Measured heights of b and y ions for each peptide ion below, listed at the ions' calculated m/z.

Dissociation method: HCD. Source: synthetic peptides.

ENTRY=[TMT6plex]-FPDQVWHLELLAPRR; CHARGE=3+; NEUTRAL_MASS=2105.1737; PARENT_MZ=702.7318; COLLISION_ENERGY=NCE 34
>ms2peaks
"175.119","100" y1
"363.243","22" y6^2
"377.239","56" b1
"428.273","22" y3
"499.310","22" y4
"552.835","33" y9^2
"570.295","78" b7^2
"589.318","67" b3
"612.394","22" y5
"626.837","33" b8^2
"645.875","22" y10^2
"691.359","78" b9^2
"717.377","44" b4
"725.478","22" y6
"747.901","33" b10^2
"759.439","44" y12^2
"804.443","11" b11^2
"816.445","67" b5
"854.521","22" y7
"865.478","56" y14^2
"966.538","33" b14^2
"1002.525","44" b6

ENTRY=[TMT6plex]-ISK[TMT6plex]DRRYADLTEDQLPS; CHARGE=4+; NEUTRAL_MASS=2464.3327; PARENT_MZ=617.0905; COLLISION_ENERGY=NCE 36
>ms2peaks
"203.103","100" y2
"316.187","2" y3
"451.789","8" b4^2
"521.972","17" b9^3
"559.666","1" b10^3
"593.349","2" b11^3
"636.363","7" b12^3
"674.706","96" b13^3
"717.392","57" b14^3
"724.941","1" b8^2
"755.086","6" b15^3
"782.454","5" b9^2
"902.571","7" b4
"954.041","1" b12^2
"1011.555","10" b13^2
"1075.584","7" b14^2

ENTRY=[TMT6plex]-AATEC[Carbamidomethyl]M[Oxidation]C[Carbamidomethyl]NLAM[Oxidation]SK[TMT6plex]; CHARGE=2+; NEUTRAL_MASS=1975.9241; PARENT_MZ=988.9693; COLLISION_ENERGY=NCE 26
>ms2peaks
"301.207","81" b1
"372.244","85" b2
"376.276","63" y1
"463.308","73" y2
"473.292","55" b3
"602.335","100" b4
"610.343","50" y3
"681.380","63" y4
"762.365","35" b5
"794.464","24" y5
"838.869","11" y12^2
"908.507","27" y6
"909.401","16" b6
"1068.538","26" y7
"1069.431","16" b7
"1183.474","27" b8
"1215.573","13" y8
"1296.558","45" b9
"1367.595","37" b10
"1375.604","37" y9
"1504.647","18" y10
"1514.631","16" b11
"1601.663","13" b12
"1605.694","19" y11
"1676.731","18" y12

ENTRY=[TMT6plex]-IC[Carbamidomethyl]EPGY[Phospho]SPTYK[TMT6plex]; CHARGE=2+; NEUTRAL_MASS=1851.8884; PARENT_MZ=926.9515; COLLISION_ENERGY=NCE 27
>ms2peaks
"343.254","45" b1
"376.276","47" y1
"503.285","22" b2
"539.339","29" y2
"611.291","9" y8^2
"632.328","100" b3
"729.380","2" b4
"737.440","20" y4
"755.828","3" y10^2
"786.402","2" b5
"824.472","14" y5
"1029.431","9" b6
"1067.501","3" y6
"1116.463","5" b7
"1221.575","46" y8
"1314.564","4" b9
"1350.618","3" y9
"1477.627","4" b10
"1510.649","6" y10